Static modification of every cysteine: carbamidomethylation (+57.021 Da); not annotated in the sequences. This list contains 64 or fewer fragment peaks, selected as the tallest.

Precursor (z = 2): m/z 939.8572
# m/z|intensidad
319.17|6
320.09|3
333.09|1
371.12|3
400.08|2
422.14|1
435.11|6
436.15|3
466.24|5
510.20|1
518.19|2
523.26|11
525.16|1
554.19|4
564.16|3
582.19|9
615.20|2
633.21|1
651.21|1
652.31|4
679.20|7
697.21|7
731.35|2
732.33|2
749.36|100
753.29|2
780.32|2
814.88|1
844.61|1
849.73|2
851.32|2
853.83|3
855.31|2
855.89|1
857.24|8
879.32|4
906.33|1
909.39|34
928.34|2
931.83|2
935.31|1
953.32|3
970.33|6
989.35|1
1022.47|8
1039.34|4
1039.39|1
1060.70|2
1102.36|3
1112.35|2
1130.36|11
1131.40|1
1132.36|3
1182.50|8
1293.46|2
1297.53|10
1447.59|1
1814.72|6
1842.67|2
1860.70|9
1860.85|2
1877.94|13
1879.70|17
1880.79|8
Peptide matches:
  DGM[Oxidation]DFDCLCPEGFSGR 99%
Modifications: oxidation on M3; Molecular formula: C76H111N21O29S3; Precursor mass error: -1.1 ppm; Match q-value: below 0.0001; Order taken from the database: D1-G2, S14-R16
Annotated peaks: y3+ = 319.17, b3+ = 320.09, b4-CH4SO+ = 371.12, b4+ = 435.11, y4+ = 466.24, b5-CH4SO+ = 518.19, y5+ = 523.26, a5+ = 554.19, b5+ = 582.19, b6-CH4SO+ = 633.21, y6+ = 652.31, b6-H2O+ = 679.20, b6+ = 697.21, y7-H2O+ = 731.35, y7-NH3+ = 732.33, y7+ = 749.36, y13++ = 780.32, y14++ = 853.83, b7+ = 857.24, b8-CH4SO+ = 906.33, y8+ = 909.39, b8+ = 970.33, y9+ = 1022.47, a9+ = 1102.36, b9-H2O+ = 1112.35, b9+ = 1130.36, y10+ = 1182.50, y11+ = 1297.53

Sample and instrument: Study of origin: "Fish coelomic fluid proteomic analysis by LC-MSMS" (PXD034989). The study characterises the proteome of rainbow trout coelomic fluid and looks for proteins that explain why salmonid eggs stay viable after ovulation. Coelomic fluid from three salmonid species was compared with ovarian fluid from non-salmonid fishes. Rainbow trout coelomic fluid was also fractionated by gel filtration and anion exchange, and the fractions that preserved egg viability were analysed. Protease used: trypsin. The instrument was timsTOF Pro.